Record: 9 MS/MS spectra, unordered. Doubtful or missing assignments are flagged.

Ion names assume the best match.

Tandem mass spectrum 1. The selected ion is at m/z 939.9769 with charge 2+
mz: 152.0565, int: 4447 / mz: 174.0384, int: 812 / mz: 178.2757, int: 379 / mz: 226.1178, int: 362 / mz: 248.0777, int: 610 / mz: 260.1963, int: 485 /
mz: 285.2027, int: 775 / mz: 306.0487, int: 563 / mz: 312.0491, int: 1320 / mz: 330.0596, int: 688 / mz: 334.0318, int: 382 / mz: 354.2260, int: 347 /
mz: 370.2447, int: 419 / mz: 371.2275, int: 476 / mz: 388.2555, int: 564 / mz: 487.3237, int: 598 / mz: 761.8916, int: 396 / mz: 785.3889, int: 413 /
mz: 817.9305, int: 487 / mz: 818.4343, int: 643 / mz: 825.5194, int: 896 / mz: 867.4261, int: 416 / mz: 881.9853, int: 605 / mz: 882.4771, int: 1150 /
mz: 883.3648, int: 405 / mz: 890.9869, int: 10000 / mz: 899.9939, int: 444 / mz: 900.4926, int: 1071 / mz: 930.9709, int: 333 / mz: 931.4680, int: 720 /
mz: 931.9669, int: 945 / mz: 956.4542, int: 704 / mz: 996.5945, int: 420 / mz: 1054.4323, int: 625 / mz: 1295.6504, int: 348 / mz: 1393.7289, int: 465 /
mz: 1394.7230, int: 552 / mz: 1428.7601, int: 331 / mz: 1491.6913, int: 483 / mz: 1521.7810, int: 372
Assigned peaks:
mz,ion
226.1178,internal PQ
260.1963,y2
285.2027,b2
354.2260,b3-H3PO4
370.2447,y3-H2O
371.2275,y3-NH3
388.2555,y3
487.3237,y4
785.3889,b7-H3PO4
817.9305,b15-H3PO4 2+
818.4343,b15-H3PO4 2+ isotope
825.5194,y7
883.3648,b7
890.9869,precursor-H3PO4 2+
930.9709,precursor-H2O 2+
931.4680,precursor-NH3 2+
931.9669,precursor-NH3 2+ isotope
956.4542,b9-H3PO4
996.5945,y9
1054.4323,b9
1393.7289,b13-H3PO4
1394.7230,b13-H3PO4 isotope
1491.6913,b13
1521.7810,b14-H3PO4
Rank 1: RKS(ph)SSQEGNPQLVQLK (tentative); else RKSSS(ph)QEGNPQLVQLK (speculative); else RKSS(ph)SQEGNPQLVQLK (speculative)
The site of the modification is ambiguous.

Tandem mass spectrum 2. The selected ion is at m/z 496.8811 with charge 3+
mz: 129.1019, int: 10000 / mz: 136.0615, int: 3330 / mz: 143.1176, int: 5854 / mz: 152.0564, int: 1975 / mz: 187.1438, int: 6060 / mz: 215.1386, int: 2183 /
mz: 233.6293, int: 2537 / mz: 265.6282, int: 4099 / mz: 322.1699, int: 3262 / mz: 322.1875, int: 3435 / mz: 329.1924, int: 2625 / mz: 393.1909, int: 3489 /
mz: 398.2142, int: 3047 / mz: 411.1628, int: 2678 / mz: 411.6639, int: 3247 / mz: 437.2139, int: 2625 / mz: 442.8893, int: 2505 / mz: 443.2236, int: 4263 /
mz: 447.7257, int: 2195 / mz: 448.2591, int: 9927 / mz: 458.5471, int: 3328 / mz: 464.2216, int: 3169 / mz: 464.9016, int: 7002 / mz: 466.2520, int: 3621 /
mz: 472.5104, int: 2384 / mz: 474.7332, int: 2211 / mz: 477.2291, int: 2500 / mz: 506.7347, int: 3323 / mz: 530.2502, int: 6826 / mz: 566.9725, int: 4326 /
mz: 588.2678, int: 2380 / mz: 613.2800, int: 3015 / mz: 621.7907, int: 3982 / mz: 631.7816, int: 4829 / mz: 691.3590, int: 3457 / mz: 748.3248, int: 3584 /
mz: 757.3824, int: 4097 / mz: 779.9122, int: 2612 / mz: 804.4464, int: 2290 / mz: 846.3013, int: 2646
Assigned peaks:
mz,ion
233.6293,y4-CH4SO 2+
265.6282,y4 2+
322.1699,y5 2+
329.1924,y3-CH4SO
393.1909,y3
464.2216,precursor-H3PO4 3+
466.2520,y4-CH4SO
506.7347,y9-H3PO4 2+
530.2502,y4
588.2678,y10-H3PO4 2+
631.7816,y11-H3PO4 2+
748.3248,b7-H3PO4
846.3013,b7
Rank 1: KSYS(ph)ANDLHM(ox)AR (good)
Formula: C58H94N19O23PS
Order not fixed by the main ion series: K1-D7, M10-R12

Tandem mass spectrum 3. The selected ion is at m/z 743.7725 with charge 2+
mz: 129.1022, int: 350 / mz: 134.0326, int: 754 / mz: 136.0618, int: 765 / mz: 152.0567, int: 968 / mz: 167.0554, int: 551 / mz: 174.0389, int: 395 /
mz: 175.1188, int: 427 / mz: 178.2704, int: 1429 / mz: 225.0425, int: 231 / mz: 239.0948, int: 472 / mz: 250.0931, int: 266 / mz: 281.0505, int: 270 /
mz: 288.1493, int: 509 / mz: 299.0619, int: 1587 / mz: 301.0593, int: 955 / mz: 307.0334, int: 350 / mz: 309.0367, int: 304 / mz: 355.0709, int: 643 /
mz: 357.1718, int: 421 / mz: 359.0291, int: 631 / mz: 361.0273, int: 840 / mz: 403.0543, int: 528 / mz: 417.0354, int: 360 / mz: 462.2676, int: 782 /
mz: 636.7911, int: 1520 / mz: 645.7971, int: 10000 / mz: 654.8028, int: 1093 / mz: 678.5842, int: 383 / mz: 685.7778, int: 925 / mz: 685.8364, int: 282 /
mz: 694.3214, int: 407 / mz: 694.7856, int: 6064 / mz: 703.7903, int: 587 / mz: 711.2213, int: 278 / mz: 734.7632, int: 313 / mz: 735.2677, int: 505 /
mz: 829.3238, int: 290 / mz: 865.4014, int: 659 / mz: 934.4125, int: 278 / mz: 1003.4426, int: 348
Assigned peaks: nothing assigned
Rank 1: not identified

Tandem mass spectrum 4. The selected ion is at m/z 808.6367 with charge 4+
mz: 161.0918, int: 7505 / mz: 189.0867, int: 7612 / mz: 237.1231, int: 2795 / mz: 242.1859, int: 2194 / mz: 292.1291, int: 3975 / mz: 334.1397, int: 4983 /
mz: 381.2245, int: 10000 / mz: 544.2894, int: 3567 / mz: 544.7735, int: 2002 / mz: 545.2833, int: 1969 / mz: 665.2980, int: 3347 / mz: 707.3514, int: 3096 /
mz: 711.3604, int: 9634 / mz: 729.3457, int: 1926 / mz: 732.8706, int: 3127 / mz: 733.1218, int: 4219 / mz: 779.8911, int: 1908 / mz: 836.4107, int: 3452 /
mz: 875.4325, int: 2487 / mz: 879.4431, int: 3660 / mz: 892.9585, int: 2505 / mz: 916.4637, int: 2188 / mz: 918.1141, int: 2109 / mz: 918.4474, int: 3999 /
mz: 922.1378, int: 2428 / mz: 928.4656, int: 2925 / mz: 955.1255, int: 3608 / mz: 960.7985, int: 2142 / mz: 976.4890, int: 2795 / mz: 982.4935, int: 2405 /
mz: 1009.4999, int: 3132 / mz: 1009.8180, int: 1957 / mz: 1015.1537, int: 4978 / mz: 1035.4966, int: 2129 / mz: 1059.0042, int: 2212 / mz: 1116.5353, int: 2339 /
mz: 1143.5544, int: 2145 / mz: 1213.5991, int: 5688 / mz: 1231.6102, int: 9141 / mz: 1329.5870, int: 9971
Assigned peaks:
mz,ion
161.0918,a2
189.0867,b2
242.1859,internal LK
292.1291,internal YQ
334.1397,b3-H2O
381.2245,y3
544.2894,y4
545.2833,y4 isotope
665.2980,y11 2+
707.3514,y5
729.3457,y12 2+
836.4107,y14 2+
879.4431,y7
892.9585,y15 2+
918.1141,y24 3+
918.4474,y24 3+ isotope
960.7985,y25 3+
1015.1537,y26 3+
1035.4966,y9-H3PO4
1116.5353,b10
1143.5544,y20 2+
1231.6102,y11-H3PO4
1329.5870,y11
Rank 1: STYQESLHGISEDLTLKPVS(ph)SATYYPHK (tentative); else STYQESLHGISEDLTLKPVSS(ph)ATYYPHK (tentative)
The site of the modification is ambiguous.

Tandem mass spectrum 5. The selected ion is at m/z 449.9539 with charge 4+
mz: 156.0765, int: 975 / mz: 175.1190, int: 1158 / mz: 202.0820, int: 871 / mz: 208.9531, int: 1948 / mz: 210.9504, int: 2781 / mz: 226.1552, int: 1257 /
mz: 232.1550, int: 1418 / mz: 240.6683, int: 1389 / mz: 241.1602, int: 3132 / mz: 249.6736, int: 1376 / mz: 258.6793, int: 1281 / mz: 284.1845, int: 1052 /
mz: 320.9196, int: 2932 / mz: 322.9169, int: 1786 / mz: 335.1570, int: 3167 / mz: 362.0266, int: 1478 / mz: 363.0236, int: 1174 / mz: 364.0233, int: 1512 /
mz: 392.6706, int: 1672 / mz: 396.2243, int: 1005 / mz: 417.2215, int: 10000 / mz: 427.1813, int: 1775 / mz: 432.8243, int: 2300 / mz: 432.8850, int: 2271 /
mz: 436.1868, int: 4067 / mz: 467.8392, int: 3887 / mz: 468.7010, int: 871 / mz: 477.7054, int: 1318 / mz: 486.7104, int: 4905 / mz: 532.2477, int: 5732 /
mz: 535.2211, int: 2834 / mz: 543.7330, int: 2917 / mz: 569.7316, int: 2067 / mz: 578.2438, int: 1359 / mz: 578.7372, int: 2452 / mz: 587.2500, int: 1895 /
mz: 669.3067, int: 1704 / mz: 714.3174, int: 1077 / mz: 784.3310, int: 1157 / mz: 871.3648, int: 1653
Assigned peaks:
mz,ion
175.1190,y1
202.0820,internal SN
335.1570,y6 2+
392.6706,y7 2+
417.2215,y4
427.1813,y8-H2O 2+
436.1868,y8 2+
477.7054,y9-H2O 2+
486.7104,y9 2+
532.2477,y5
535.2211,y10-NH3 2+
543.7330,y10 2+
578.2438,y11-H2O 2+
578.7372,y11-NH3 2+
587.2500,y11 2+
669.3067,y6
784.3310,y7
871.3648,y8
Rank 1: KKS(ph)SISNTSDHDGANR (tentative); else KKSS(ph)ISNTSDHDGANR (tentative); else KKSSIS(ph)NTSDHDGANR (speculative)
The site of the modification is ambiguous.

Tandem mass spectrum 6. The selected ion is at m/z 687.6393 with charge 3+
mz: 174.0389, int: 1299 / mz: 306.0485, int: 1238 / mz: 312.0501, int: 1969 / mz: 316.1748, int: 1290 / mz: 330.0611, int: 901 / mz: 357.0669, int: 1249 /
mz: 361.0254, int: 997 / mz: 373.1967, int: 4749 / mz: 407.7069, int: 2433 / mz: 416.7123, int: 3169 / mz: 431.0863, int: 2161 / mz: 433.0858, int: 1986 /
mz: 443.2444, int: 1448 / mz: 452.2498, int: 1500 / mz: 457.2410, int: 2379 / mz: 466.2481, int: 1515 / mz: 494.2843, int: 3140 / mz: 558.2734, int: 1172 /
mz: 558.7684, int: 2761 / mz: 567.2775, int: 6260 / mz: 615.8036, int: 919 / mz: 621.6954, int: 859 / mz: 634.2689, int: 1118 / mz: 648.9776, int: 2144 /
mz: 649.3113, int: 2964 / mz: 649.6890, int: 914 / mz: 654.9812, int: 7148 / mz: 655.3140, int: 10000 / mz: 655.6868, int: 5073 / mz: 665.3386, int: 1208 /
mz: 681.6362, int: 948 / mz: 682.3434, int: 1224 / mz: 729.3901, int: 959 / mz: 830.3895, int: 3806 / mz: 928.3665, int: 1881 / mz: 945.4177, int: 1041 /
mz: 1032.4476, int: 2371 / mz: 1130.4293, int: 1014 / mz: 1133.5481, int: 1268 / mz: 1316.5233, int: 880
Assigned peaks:
mz,ion
316.1748,b5 2+
373.1967,b6 2+
407.7069,b7-H2O 2+
416.7123,b7 2+
457.2410,b8-H2O 2+
466.2481,b8 2+
494.2843,b4
558.2734,b10-H2O 2+
558.7684,b10-NH3 2+
567.2775,b10 2+
615.8036,b11 2+
634.2689,y6-H3PO4
654.9812,precursor-H3PO4 3+
655.3140,precursor-H3PO4 3+ isotope
665.3386,b12 2+
681.6362,precursor-H2O 3+
729.3901,b13 2+
830.3895,y8-H3PO4
928.3665,y8
945.4177,y9-H3PO4
1032.4476,y10-H3PO4
1130.4293,y10
1133.5481,b10
1316.5233,y12
Rank 1: SRLHHNSVSDPVKSEDS(ph)S (tentative); else SRLHHNSVSDPVKS(ph)EDSS (tentative)
The site of the modification is ambiguous.

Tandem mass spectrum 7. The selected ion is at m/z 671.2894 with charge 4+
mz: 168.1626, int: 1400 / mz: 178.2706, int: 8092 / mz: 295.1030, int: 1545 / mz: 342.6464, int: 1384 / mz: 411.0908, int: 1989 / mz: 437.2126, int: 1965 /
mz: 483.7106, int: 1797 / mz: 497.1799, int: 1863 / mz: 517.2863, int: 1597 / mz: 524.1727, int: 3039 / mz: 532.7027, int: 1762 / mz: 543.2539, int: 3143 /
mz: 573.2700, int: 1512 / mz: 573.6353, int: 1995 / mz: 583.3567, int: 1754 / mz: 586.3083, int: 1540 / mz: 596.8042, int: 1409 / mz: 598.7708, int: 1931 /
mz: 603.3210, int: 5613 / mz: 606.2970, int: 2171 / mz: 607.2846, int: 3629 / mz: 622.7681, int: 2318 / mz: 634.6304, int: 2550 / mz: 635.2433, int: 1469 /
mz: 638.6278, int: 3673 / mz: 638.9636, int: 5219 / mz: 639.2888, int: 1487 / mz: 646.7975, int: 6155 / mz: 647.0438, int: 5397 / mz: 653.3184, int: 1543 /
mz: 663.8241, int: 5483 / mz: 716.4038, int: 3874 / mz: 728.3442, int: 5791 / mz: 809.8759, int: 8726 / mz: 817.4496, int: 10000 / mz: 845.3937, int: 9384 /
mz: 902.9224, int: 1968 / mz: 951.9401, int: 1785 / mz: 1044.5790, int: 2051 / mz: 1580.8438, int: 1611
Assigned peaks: nothing assigned
Rank 1: no confident match

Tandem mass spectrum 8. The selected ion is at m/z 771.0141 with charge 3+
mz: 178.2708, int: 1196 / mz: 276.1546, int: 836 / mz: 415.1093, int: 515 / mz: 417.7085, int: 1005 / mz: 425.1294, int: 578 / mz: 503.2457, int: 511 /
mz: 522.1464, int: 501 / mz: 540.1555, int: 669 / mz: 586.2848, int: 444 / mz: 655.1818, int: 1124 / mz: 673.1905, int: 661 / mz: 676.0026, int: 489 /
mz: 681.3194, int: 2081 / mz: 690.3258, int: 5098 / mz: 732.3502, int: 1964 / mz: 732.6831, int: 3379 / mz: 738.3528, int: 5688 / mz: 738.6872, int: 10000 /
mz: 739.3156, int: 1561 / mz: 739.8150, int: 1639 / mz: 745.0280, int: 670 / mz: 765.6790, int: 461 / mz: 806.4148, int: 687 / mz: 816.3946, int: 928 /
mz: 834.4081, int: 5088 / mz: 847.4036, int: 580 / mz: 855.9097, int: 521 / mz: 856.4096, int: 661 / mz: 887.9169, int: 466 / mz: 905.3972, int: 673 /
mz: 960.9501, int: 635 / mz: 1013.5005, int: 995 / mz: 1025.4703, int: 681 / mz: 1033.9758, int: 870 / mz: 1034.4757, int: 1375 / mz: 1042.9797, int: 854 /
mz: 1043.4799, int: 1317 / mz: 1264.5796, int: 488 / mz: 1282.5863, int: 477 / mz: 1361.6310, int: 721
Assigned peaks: nothing assigned
Rank 1: none found

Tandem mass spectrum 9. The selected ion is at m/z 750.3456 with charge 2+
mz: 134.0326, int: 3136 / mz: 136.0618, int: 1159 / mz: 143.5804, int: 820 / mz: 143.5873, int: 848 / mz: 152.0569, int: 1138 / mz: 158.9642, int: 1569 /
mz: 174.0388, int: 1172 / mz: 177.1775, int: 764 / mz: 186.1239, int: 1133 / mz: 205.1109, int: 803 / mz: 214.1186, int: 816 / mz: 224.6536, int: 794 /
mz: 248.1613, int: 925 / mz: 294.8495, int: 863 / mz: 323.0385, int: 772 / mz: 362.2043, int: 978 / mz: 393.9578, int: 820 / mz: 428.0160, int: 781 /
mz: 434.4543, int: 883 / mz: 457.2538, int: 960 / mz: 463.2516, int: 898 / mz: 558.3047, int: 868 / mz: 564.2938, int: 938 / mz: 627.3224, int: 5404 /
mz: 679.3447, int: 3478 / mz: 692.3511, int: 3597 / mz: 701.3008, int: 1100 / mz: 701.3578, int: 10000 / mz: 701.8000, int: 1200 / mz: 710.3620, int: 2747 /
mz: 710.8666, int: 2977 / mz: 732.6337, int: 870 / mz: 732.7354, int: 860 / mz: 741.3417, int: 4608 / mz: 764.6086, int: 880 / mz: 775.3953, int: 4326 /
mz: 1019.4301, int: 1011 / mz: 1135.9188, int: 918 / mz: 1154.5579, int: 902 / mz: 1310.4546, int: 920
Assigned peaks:
mz,ion
186.1239,a2
214.1186,b2
248.1613,y2
362.2043,y3
457.2538,b4
463.2516,y4
558.3047,b5
564.2938,y5
627.3224,b6-H3PO4
701.3578,precursor-H3PO4 2+
741.3417,precursor-H2O 2+
775.3953,y7
1019.4301,b9-H2O
1154.5579,b11-H3PO4
Rank 1: NVSRTS(ph)PNTTNTK (firm)
Formula: C56H99N20O26P
Order not fixed by the main ion series: N1-V2, S3-R4, P7-N8, T12-K13

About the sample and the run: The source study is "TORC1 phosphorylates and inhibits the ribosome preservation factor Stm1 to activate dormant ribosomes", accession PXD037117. Species in the dataset: Saccharomyces cerevisiae and Homo sapiens. Which instrument? Orbitrap Fusion Lumos.